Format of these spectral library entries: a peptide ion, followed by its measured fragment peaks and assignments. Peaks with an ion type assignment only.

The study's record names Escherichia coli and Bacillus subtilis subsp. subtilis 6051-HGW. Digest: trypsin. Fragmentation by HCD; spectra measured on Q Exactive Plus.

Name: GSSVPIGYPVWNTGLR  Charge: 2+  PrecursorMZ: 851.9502
136.075: I = 121 "imm. Y"; 145.060: I = 42 "b2"; 175.118: I = 70 "y1"; 183.149: I = 309 "PI-CO internal"; 211.144: I = 124 "PI internal";
214.082: I = 277 "b3-H2O"; 268.166: I = 117 "PIG internal"; 313.150: I = 248 "b4-H2O"; 431.229: I = 126 "PIGY internal"; 686.875: I = 199 "y12(2+)";
743.373: I = 48 "b8-H2O"; 746.393: I = 57 "y6"; 942.516: I = 819 "y8"; 1162.600: I = 427 "y10"; 1275.680: I = 47 "y11";
1372.734: I = 999 "y12"
Probability: 0.99

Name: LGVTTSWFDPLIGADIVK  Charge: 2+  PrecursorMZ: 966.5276
147.112: I = 50 "y1"; 159.091: I = 70 "imm. W"; 171.113: I = 72 "b2"; 201.123: I = 87 "VT internal"; 240.134: I = 86 "GVT-H2O internal";
246.181: I = 100 "y2"; 258.144: I = 94 "GVT internal"; 270.181: I = 97 "b3"; 274.118: I = 54 "SW internal"; 353.218: I = 87 "b4-H2O";
359.265: I = 52 "y3"; 371.229: I = 82 "b4"; 454.266: I = 75 "b5-H2O"; 472.276: I = 42 "b5"; 474.293: I = 93 "y4";
541.296: I = 68 "b6-H2O"; 545.332: I = 55 "y5"; 567.312: I = 94 "PLIGAD internal"; 602.351: I = 434 "y6"; 715.434: I = 121 "y7";
727.377: I = 63 "b7-H2O"; 925.570: I = 999 "y9"; 1007.480: I = 66 "b9"; 1040.597: I = 414 "y10"; 1187.665: I = 606 "y11";
1373.744: I = 360 "y12"; 1460.776: I = 362 "y13"; 1561.824: I = 182 "y14"; 1662.869: I = 76 "y15"
Probability: 0.99

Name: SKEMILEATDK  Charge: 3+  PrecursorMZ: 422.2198
84.045: I = 106 "imm. E-H2O"; 84.081: I = 218 "imm. K-NH3"; 86.097: I = 999 "imm. L/I"; 102.055: I = 107 "imm. E"; 129.102: I = 190 "y1-H2O";
130.086: I = 67 "y1-NH3"; 147.113: I = 104 "y1"; 216.135: I = 36 "b2"; 262.138: I = 52 "y2"; 363.190: I = 45 "y3";
434.224: I = 51 "y4"; 476.217: I = 52 "b4"; 589.296: I = 34 "b5"
Probability: 0.99